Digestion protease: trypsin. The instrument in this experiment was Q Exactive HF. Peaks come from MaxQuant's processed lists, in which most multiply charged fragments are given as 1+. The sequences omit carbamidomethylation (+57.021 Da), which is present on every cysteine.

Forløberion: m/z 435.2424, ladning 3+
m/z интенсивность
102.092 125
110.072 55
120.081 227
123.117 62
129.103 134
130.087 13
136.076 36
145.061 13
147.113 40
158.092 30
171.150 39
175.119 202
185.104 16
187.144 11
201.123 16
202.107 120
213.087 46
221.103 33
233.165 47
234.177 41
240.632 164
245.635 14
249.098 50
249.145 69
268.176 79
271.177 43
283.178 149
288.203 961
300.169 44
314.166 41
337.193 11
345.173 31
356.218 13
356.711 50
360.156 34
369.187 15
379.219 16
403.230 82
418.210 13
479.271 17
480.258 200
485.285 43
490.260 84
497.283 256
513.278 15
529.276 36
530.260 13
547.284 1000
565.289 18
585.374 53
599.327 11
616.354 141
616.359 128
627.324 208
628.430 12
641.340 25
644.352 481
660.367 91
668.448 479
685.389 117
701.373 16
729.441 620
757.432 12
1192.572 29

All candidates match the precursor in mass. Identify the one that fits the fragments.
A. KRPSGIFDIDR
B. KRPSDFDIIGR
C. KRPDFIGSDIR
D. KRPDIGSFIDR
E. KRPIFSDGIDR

The peptide is KRPDFIGSDIR (C). In terms of matched b and y ions, the counts are 2 for A, 2 for B, 12 for C, 4 for D and 3 for E.

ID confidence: 0.99
Ions assigned: imm. F = 120.081, internal-GS = 145.061, y1-NH3 = 158.092, y1 = 175.119, internal-PD = 213.087, b4-NH3++ = 240.632, y4++ = 245.635, b4++ = 249.145, b2-NH3 = 268.176, y2-NH3 = 271.177, y2 = 288.203, b5-NH3++ = 314.166, internal-PDF = 360.156, internal-RPD = 369.187, b6++ = 379.219, y3 = 403.230, b4-H2O = 479.271, b4-NH3 = 480.258, y4 = 490.260, b4 = 497.283, y5-H2O = 529.276, y5-NH3 = 530.260, y5 = 547.284, a5 = 616.354, b5-NH3 = 627.324, b5 = 644.352, y6 = 660.367, a6 = 729.441, b6 = 757.432